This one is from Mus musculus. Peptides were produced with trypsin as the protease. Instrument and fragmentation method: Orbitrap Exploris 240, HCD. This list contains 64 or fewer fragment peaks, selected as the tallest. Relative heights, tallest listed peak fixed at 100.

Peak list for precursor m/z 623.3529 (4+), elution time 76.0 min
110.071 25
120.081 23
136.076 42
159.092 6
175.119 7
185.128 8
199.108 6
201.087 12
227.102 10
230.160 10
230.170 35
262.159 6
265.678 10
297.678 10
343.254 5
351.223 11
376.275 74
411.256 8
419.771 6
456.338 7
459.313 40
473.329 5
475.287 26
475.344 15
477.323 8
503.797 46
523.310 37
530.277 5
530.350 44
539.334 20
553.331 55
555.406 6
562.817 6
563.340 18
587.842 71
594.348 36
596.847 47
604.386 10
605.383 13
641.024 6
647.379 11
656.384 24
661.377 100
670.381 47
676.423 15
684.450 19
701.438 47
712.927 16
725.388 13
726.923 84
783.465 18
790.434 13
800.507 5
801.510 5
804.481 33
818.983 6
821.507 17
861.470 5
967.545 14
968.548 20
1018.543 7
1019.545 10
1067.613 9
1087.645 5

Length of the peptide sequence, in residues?
A total of 18 residues.

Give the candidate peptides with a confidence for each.
(tmt)-LLVEHQGVSFLLAEMAM(ox)K(tmt) [0.99]

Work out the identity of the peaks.
imm. H at 110.071; imm. F at 120.081; int LA at 185.128; int AE at 201.087; y2-CH4SO++ at 230.160; cleaved tag at 230.170; y2++ at 262.159; y3-CH4SO++ at 265.678; y3++ at 297.678; b1 at 343.254; y1 at 376.275; b5++ at 411.256; b2 at 456.338; y2-CH4SO at 459.313; b6++ at 475.287; b7++ at 503.797; y2 at 523.310; y3-CH4SO at 530.350; b8++ at 553.331; b3 at 555.406; b9-H2O++ at 587.842; y3 at 594.348; b9++ at 596.847; b10-H2O++ at 661.377; b10++ at 670.381; b4 at 684.450; y4 at 725.388; b11++ at 726.923; b12++ at 783.465; y5-CH4SO at 790.434; b13++ at 818.983; b5 at 821.507; y6-CH4SO at 861.470; b8-H2O at 1087.645
Probable co-eluting peptide: (tmt)-FSVLQYVVPEVK(tmt), charge 3, m/z 622.71; its peaks: y2 at 475.344; b3 at 563.340; y3 at 604.386; b4 at 676.423; y4 at 701.438; y5 at 800.507; b5 at 804.481; b6 at 967.545